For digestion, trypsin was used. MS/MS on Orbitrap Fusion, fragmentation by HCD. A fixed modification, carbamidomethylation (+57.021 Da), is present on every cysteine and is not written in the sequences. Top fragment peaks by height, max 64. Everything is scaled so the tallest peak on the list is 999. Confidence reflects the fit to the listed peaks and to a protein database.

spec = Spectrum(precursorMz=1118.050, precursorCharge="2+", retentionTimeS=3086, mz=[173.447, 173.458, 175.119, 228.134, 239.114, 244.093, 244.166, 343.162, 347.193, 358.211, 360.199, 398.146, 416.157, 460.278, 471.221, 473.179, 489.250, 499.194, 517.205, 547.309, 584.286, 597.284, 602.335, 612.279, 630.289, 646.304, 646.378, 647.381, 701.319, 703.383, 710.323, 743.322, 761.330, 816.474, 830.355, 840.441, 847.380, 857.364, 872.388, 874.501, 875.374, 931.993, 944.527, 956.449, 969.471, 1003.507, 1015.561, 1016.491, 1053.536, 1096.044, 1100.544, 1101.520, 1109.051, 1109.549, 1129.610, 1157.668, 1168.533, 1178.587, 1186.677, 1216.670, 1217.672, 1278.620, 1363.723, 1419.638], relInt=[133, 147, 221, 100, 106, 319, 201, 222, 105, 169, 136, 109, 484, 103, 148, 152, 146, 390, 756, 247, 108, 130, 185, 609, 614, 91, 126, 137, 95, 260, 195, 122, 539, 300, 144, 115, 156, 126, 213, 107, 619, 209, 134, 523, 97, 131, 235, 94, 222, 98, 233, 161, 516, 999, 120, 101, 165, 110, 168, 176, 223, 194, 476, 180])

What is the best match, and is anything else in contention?
ENETNAGRPHNAQPFLVGGAR
Posterior probability: 99%
Competing matches: none close

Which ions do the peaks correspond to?
175.119 is y1 | 244.093 is b2 | 358.211 is internal PFL | 360.199 is y4 | 701.319 is b13-H2O²⁺ | 710.323 is b13²⁺ | 816.474 is y8 | 872.388 is b8 | 931.993 is y18²⁺ | 944.527 is y9 | 1015.561 is y10 | 1053.536 is y20²⁺ | 1109.051 is p-H2O²⁺ | 1109.549 is p-NH3²⁺ | 1129.610 is y11 | 1363.723 is y13 | 1419.638 is b13

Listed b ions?
b2, b8 and b13.

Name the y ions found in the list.
y1, y4, y8, y9, y10, y11, y13, y18 and y20.

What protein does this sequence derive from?
Autotransporter beta-domain protein (HMPREF0397_1283, D5RDJ8), residues 365 to 385.